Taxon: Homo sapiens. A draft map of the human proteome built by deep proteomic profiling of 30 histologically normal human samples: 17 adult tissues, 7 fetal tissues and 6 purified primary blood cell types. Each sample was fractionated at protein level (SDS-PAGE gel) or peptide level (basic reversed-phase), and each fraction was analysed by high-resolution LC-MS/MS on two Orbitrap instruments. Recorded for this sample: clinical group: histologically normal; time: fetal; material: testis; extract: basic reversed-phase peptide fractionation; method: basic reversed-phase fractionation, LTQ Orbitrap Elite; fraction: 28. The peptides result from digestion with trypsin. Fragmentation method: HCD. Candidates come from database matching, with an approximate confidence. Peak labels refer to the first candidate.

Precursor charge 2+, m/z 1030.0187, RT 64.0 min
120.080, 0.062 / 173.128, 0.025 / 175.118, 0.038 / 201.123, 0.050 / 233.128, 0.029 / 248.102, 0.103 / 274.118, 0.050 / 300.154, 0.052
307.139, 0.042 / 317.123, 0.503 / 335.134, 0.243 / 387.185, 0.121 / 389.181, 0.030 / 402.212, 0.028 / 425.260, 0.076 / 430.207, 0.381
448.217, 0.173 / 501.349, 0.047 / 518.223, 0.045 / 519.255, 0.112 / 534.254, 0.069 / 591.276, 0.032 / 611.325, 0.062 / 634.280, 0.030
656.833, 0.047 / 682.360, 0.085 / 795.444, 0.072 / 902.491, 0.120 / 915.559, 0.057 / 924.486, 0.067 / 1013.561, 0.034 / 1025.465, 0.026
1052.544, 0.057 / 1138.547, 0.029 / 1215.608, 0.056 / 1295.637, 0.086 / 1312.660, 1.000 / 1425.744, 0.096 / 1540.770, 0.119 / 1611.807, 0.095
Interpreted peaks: y1+ +R at 175.118 | y3+ +HL at 425.260 | y5+ +GE at 611.325 | y6+ +A at 682.360 | y7+ +I at 795.444 | y8+ +E at 924.486 | y9+ +Q at 1052.544 | y10+ +Y at 1215.608 | y11+ +P at 1312.660 | y11++ at 656.833 | y12+ +I at 1425.744 | y13+ +D at 1540.770 | y14+ +A at 1611.807 | b2+ +[Carbamyl]-GF at 248.102 | b3+ +S at 335.134 | b4+ +L at 448.217 | b5+ +A at 519.255 | b6+ +D at 634.280 | y11-NH3+ at 1295.637 | b3-H2O+ at 317.123 | b4-H2O+ at 430.207 | a3+ at 307.139 | internal SL-CO at 173.128 | internal SL at 201.123 | internal LAD at 300.154 | internal SLAD at 387.185 | internal PYQ at 389.181 | internal PYQE at 518.223 | internal YQEI at 534.254 | immonium F at 120.080
Likeliest peptide: [Carbamyl]-GFSLADIPYQEIAGEHLR (99%)
PTMs: carbamylation on the N-terminus
Chemical formula: C92H139N25O29
Calculated mass: 2058.0171 Da
Mass error: +2.8 ppm
Share of listed intensity explained: 90%
Bonds covered: 14 of 17
Protein: Glypican-6 (GPC6, Q9Y625)
Measured neutral mass: 2058.023 Da
Residues the ladder does not order: G1-F2, G14-E15, H16-L17